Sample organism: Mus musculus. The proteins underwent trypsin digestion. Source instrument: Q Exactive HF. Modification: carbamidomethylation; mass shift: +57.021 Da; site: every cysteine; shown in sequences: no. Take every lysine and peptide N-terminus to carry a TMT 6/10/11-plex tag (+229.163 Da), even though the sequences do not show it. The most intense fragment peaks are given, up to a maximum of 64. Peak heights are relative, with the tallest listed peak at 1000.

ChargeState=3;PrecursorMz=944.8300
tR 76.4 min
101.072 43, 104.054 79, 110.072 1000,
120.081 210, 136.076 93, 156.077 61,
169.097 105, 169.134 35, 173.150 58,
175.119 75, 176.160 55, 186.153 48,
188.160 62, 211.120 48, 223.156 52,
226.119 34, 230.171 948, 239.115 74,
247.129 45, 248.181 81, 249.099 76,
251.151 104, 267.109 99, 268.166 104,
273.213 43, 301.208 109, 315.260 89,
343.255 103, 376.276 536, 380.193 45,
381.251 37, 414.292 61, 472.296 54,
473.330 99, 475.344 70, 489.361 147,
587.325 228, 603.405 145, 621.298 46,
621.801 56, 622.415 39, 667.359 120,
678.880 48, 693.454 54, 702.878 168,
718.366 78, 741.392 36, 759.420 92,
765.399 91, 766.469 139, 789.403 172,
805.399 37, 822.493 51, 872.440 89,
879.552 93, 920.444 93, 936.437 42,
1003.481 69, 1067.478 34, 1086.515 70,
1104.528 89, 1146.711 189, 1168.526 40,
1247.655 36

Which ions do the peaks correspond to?
376.276: y1, 489.361: y2, 603.405: y3, 766.469: y4, 879.552: y5, 343.255: b1, 472.296: b2, 587.325: b3, 718.366: b4, 789.403: b5, 936.437: b6, 872.440: b6-CH4SO, 315.260: a1, 211.120: internal-TH-CO, 223.156: internal-HL-CO, 239.115: internal-TH, 249.099: internal-HE-H2O, 251.151: internal-HL, 267.109: internal-HE, 380.193: internal-LHE, 104.054: imm M, 110.072: imm H, 136.076: imm Y, 230.171: whole tag

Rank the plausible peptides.
1. IEDMAM[+15.9949]M[+15.9949]THLHEPGVLYNLK - highly likely, 85%
2. IEDMAMM[+15.9949]THLHEP[+15.9949]GVLYNLK - less likely, 5%
The fragments leave the site open.

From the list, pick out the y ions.
y1, y2, y3, y4 and y5.

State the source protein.
Myosin-8 (Myh8, P13542), residues 90 to 109.

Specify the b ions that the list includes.
b1, b2, b3, b4, b5 and b6.